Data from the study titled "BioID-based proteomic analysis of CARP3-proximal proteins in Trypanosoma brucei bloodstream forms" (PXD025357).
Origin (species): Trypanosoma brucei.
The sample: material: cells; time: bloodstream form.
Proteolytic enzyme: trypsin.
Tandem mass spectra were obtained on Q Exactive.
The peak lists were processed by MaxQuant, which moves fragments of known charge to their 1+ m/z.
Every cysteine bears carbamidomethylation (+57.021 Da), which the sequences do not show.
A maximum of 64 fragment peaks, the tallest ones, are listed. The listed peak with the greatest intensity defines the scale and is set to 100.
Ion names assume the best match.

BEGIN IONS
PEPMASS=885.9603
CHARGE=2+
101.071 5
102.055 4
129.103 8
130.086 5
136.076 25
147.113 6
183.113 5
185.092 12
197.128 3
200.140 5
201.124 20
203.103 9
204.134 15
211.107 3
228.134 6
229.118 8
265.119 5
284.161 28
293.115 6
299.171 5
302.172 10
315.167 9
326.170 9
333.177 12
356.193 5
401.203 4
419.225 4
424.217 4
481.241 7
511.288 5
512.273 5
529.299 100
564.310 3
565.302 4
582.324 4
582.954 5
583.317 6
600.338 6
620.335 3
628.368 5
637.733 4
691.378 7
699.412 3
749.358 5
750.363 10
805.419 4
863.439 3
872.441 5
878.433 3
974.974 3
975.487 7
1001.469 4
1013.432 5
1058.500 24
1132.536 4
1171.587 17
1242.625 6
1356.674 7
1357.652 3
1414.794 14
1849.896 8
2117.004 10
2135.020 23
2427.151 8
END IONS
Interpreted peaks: 529.299 b5, 284.161 b3-H2O, 1058.500 y10, 201.124 int. TV, 1171.587 y11, 204.134 y2, 185.092 b2-H2O, 333.177 y3, 302.172 b3, 326.170 int. EVP, 203.103 b2, 315.167 y3-H2O, 129.103 y1-H2O, 229.118 int. EV, 1356.674 y13, 228.134 int. LN, 600.338 b6, 147.113 y1, 1242.625 b12, 512.273 b5-NH3, 299.171 int. LNA, 872.441 y8, 183.113 int. TV-H2O, 356.193 int. NALG, 200.140 int. LN-CO, 628.368 y6, 511.288 b5-H2O, 130.086 y1-NH3, 102.055 immonium E, 582.324 b6-H2O, 197.128 int. VP, 211.107 int. EV-H2O
Best hit: TTVLNALGEDEVPVEGK (0.99)
Modified residues: none
Molecular formula: C76H127N19O29
Precursor error: +0.8 ppm
Intensity explained: 64%
Organism: Trypanosoma brucei
Measured neutral mass: 1769.906 Da